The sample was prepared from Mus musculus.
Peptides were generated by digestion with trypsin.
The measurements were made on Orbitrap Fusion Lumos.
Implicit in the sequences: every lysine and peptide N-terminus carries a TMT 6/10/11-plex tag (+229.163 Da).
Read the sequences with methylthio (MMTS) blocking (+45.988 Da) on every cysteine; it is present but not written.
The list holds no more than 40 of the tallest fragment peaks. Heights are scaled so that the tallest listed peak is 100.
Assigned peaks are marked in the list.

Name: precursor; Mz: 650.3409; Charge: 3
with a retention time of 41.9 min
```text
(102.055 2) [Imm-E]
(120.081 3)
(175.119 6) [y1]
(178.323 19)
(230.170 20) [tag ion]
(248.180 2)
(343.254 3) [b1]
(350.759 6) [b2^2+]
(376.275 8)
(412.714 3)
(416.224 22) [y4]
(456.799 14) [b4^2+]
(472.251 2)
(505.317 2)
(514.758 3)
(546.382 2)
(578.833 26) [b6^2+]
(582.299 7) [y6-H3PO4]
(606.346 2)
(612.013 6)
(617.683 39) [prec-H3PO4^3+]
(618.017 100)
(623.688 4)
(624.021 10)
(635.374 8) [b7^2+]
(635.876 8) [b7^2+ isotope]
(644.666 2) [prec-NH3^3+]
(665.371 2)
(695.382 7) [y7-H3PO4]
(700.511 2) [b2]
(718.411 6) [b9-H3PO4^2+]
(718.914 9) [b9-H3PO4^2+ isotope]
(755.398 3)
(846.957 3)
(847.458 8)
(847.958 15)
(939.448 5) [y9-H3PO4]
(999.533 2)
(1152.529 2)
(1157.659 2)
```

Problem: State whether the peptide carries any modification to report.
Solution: Yes, specifically phosphorylation on S9.

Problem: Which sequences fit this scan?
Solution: IKPDEDLPS(ph)PGSR (99%)